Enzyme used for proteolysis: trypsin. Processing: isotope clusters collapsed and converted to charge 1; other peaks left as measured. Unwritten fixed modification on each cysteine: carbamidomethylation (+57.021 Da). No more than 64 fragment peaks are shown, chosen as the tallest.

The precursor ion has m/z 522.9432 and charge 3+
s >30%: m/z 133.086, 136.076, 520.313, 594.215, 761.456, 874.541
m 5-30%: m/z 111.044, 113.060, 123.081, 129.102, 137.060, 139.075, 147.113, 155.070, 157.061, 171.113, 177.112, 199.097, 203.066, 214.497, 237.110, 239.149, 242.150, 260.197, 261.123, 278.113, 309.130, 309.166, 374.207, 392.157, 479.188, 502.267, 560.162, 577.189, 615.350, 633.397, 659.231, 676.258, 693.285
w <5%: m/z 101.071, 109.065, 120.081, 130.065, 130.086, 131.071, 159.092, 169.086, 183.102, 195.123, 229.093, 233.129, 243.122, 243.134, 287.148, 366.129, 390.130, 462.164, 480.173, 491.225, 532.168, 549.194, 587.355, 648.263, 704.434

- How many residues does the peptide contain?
  14 amino acid residues.

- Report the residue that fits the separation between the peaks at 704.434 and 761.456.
  The gap amounts to 57.022; the matching residue is glycine (G) at residue mass 57.021.

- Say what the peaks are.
  147.113 → y1 +K
260.197 → y2 +L
520.313 → y4 +PY
633.397 → y5 +L
704.434 → y6 +A
761.456 → y7 +G
874.541 → y8 +I
203.066 → b2 +SD
366.129 → b3 +Y
480.173 → b4 +N
594.215 → b5 +N
693.285 → b6 +V
129.102 → y1-H2O
130.086 → y1-NH3
462.164 → b4-H2O
577.189 → b5-NH3
676.258 → b6-NH3
171.113 → IG internal
229.093 → NN internal
233.129 → PY-CO internal
242.150 → IGA internal
261.123 → PY internal
278.113 → YN internal
374.207 → LPY internal
392.157 → YNN internal
491.225 → YNNV internal
136.076 → Y immonium

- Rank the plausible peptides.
  SDYNNVIGALPYLK
Match probability: 0.99

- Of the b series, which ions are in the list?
  b2, b3, b4, b5 and b6.